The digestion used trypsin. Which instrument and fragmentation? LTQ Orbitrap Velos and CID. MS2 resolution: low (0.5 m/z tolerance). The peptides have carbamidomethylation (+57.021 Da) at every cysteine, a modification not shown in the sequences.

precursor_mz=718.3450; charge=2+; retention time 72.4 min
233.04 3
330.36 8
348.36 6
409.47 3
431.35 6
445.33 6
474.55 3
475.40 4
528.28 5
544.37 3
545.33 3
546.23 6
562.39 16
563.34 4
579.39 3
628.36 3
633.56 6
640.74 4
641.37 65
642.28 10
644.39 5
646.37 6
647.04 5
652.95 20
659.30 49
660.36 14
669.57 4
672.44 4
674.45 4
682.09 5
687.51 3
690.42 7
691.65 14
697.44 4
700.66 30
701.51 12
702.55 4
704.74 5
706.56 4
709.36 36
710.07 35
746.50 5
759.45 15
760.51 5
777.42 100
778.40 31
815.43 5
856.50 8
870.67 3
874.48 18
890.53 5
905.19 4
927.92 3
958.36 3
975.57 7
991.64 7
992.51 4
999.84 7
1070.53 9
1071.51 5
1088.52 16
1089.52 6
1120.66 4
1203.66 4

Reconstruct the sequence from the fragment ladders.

With a charge of 2+, the precursor at m/z 718.3450 amounts to 1434.675 Da as a neutral molecule.

y ladder (C-terminus first), start = water + proton (19.018):
y2 233.04: +214.02 = a gap that may be D + V, or L/I + T (this step gives no order)
y3 348.36: +115.32 = D
y5 562.39: +214.03 = a gap that may be D + V, or L/I + T (this step gives no order)
y6 690.42: +128.03 = K/Q
y7 777.42: +87.00 = S
y8 890.53: +113.11 = L/I
y9 991.64: +101.11 = T
y10 1120.66: +129.02 = E
The whole peptide (MH+) lies 315.02 above the last y ion, matching a gap that may be E + W (this step gives no order)

Take a proton (1.007) as the start and read the b series from the N-terminus:
b? 445.33: +444.32 = a gap that this step does not resolve
b? 546.23: +100.90 = T
b? 659.30: +113.07 = L/I
b? 746.50: +87.20 = S
b? 874.48: +127.98 = K/Q
b? 975.57: +101.09 = T
b? 1088.52: +112.95 = L/I
b? 1203.66: +115.14 = D
Last b ion to whole peptide (MH+, less water): 214.01 = a gap that may be D + V, or L/I + T (this step gives no order)

That gives [315.02 Da]ETLS(K/Q)TLD[214.02 Da]; these steps do not settle the rest. Leu and Ile weigh the same, so both are written L.

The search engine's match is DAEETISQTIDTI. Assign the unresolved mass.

- DAE: calculated 315.107, observed 315.02
- TI: calculated 214.132, observed 214.02
Calculated mass 1434.673 Da; observed 1434.675 Da.

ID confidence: 0.99
Assignments: y2 (233.04), y3 (348.36), b4 (445.33), b5-H2O (528.28), y5-H2O (544.37), b5 (546.23), y5 (562.39), y5+i (563.34), b6-H2O (641.37), b6-H2O+i (642.28), b6 (659.30), b6+i (660.36), y6-H2O (672.44), y6 (690.42), prec-H2O^2 (709.36), b7 (746.50), y7-H2O (759.45), y7 (777.42), y7+i (778.40), b8-H2O (856.50), b8 (874.48), y8 (890.53), b9 (975.57), y9 (991.64), y9+i (992.51), b10-H2O (1070.53), b10 (1088.52), b10+i (1089.52), y10 (1120.66), b11 (1203.66)